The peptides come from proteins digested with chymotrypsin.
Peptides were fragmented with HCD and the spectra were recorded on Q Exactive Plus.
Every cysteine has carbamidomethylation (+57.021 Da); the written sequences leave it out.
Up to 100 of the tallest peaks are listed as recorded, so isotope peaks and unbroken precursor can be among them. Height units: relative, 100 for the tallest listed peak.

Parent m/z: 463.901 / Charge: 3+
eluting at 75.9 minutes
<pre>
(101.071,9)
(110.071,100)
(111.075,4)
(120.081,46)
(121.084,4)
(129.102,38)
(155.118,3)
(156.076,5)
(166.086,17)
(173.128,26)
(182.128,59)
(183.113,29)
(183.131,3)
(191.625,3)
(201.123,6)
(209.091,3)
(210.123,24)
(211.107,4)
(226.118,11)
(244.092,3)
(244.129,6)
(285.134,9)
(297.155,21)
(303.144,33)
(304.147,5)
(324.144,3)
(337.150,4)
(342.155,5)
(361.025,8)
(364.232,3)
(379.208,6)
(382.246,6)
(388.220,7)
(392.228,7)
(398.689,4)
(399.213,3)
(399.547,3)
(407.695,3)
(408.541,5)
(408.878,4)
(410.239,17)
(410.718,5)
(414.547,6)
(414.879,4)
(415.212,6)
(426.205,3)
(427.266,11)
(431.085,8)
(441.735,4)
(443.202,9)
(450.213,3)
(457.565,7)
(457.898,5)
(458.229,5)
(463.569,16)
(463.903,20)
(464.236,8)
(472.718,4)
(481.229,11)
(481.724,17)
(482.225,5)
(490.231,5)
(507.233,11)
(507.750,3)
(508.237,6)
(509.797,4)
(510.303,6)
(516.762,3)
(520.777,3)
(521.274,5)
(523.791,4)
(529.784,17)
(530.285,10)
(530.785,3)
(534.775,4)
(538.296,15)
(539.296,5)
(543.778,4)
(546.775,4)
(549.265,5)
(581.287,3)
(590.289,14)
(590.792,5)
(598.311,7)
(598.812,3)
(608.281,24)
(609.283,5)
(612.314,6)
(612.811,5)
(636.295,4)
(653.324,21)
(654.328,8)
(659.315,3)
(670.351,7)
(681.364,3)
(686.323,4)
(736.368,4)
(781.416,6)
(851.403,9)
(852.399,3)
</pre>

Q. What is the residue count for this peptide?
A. Peptide length = 12 residues.

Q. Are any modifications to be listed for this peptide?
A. Yes, list cyclisation to pyroglutamate on the N-terminus.

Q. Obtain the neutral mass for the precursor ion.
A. Using (m/z − 1.00728) × 3, the mass is 1388.681 Da.

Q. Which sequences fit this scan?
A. [Gln->pyro-Glu]-QVSLQDKTGFHF [high]

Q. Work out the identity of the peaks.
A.
- 101.071: imm. Q
- 110.071: imm. H
- 111.075: imm. H isotope
- 120.081: imm. F
- 121.084: imm. F isotope
- 166.086: y1
- 173.128: int SL-CO
- 183.113: a2
- 201.123: int SL
- 211.107: b2
- 244.092: int QD
- 244.129: int DK
- 285.134: y2-H2O
- 303.144: y2
- 304.147: y2 isotope
- 342.155: int GFH
- 426.205: y7++
- 443.202: int TGFH
- 450.213: y3
- 481.229: y8-H2O++
- 481.724: y8-NH3++
- 482.225: y8-NH3++ isotope
- 490.231: y8++
- 507.233: y4
- 508.237: y4 isotope
- 521.274: b5-H2O
- 546.775: y9++
- 581.287: y10-H2O++
- 590.289: y10++
- 590.792: y10++ isotope
- 608.281: y5
- 609.283: y5 isotope
- 636.295: b6-H2O
- 736.368: y6
- 851.403: y7
- 852.399: y7 isotope

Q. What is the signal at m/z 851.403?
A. mz=851.403; ion=y7; description=the last 7 residues (DKTGFHF), charge 1+